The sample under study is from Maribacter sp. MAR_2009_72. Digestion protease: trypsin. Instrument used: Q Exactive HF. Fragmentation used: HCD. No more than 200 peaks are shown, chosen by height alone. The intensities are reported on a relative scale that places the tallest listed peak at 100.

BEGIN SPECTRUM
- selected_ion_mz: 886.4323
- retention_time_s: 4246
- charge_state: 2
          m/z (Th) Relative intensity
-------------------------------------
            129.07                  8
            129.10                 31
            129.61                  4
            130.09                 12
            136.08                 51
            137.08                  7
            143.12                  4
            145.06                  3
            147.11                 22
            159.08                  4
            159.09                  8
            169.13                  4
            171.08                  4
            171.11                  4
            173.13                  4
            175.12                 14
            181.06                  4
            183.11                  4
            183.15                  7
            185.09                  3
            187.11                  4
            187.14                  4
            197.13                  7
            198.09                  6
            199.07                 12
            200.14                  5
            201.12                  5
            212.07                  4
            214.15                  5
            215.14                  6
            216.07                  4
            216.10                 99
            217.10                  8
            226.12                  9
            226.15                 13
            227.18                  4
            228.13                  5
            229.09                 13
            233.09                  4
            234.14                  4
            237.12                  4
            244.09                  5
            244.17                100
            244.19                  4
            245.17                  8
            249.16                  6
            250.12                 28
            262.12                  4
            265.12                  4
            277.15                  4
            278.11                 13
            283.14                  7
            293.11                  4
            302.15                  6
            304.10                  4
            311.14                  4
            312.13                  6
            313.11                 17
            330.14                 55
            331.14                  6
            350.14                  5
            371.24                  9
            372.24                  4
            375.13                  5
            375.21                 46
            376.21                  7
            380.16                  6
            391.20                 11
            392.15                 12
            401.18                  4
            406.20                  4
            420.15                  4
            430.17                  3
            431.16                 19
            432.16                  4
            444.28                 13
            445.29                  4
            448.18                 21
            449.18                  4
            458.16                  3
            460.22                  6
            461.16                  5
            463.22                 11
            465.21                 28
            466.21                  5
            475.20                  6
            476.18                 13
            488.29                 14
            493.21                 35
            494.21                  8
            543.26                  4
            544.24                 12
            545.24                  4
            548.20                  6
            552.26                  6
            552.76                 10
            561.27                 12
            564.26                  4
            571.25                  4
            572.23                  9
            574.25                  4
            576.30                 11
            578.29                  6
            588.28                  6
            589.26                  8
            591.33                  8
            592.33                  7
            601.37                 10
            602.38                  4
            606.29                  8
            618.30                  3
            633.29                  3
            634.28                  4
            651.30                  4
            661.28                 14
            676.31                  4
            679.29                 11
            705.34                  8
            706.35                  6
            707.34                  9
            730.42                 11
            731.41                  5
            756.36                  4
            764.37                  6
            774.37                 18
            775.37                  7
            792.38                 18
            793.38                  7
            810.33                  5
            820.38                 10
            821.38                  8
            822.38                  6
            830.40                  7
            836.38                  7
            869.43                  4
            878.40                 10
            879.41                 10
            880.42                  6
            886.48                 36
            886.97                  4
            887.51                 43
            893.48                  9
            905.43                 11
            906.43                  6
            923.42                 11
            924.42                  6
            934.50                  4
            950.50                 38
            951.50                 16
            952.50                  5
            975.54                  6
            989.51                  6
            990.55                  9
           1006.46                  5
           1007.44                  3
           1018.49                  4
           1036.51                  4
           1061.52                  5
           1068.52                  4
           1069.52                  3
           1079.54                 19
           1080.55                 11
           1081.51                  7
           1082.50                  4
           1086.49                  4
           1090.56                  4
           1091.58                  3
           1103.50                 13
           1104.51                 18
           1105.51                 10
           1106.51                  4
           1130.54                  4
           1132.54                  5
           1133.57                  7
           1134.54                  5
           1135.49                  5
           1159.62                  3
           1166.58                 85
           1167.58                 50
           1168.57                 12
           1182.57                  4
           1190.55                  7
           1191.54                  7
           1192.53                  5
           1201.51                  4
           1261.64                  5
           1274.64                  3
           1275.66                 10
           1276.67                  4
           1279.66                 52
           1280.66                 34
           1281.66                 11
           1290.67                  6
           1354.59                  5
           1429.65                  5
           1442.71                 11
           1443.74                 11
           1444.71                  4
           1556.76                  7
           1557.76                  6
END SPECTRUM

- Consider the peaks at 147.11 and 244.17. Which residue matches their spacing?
  The spacing comes out at 97.06. That corresponds to proline (P), residue mass 97.05.

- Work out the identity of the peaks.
  147.11 (y1); 244.17 (y2); 375.21 (y3); 488.29 (y4); 601.37 (y5); 730.42 (y6); 893.48 (y7); 950.50 (y8); 1079.54 (y9); 1166.58 (y10); 1279.66 (y11); 1442.71 (y12); 1556.76 (y13); 216.10 (b2); 330.14 (b3); 493.21 (b4); 606.29 (b5); 129.10 (y1-18); 130.09 (y1-17); 226.15 (y2-18); 198.09 (b2-18); 199.07 (b2-17); 312.13 (b3-18); 313.11 (b3-17); 475.20 (b4-18); 476.18 (b4-17); 588.28 (b5-18); 589.26 (b5-17); 302.15 (a3); 465.21 (a4); 578.29 (a5); 173.13 (int(LS-28)); 183.11 (int(LS-18)); 201.12 (int(LS)); 227.18 (int(LL)); 229.09 (int(NN)); 249.16 (int(YL-28)); 250.12 (int(NY-28)); 265.12 (int(YE-28)); 277.15 (int(YL)); 278.11 (int(NY)); 293.11 (int(YE)); 350.14 (int(EGY)); 392.15 (int(NNY)); 406.20 (int(YEL)); 463.22 (int(GYEL)); 136.08 (imm(Y)); 137.08 (imm(Y) iso1); 217.10 (b2 iso1); 245.17 (y2 iso1); 376.21 (y3 iso1); 494.21 (b4 iso1); 602.38 (y5 iso1); 951.50 (y8 iso1); 1080.55 (y9 iso1); 1167.58 (y10 iso1); 1168.57 (y10 iso2); 1280.66 (y11 iso1); 1281.66 (y11 iso2); 1557.76 (y13 iso1)

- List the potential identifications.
  1) TNNYLSEGYELLMPK 99%